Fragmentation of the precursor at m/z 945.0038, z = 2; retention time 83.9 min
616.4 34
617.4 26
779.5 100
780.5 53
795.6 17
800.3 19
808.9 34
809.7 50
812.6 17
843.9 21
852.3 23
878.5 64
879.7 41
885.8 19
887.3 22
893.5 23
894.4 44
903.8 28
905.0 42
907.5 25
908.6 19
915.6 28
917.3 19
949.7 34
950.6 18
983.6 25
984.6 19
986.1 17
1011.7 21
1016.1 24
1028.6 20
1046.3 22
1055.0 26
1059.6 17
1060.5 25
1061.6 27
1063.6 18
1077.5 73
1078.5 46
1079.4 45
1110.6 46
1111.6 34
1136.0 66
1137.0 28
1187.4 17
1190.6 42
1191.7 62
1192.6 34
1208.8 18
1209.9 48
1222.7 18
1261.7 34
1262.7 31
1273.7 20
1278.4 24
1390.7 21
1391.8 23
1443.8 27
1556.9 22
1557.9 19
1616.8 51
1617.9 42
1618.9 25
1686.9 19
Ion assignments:
- y6, 616.4
- y7, 779.5
- y8, 878.5
- y9, 949.7
- y10, 1077.5
- y11, 1190.6
- y12, 1261.7
- y13, 1390.7
- y15, 1616.8
- y15++, 808.9
- b8, 812.6
- b10, 1011.7
- b11, 1110.6
- b12, 1273.7
- b14, 1443.8
- b15, 1556.9
- y10-H2O, 1059.6
- y10-NH3, 1060.5
- y16-NH3, 1686.9
- y7 isotope, 780.5
- y8 isotope, 879.7
- y9 isotope, 950.6
- y10 isotope, 1078.5
- b11 isotope, 1111.6
- y12 isotope, 1262.7
- y13 isotope, 1391.8
- b15 isotope, 1557.9
- y15 isotope, 1617.9
ID: GKSPEEALQAVYGLIEGK - very strong
PTMs: none | Calculated mass: 1887.9942 Da | Precursor mass error: -0.6 ppm | Backbone bonds with an ion: 11 of 17 | From protein: Tubulin polymerization promoting protein family member 2 (TPPP2, A0A8V0YA00) | Location: 83-100 | Residues the ladder does not order: G1-S3, P4-E5, G13-L14, E16-K18

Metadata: organism=Gallus gallus. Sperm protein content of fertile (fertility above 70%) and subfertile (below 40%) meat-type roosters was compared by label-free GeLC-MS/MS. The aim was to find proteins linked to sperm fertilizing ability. Sample conditions: material: spermatozoa. Peptides were generated by digestion with trypsin. Run on LTQ Orbitrap Velos. Fragment tolerance: 0.5 m/z.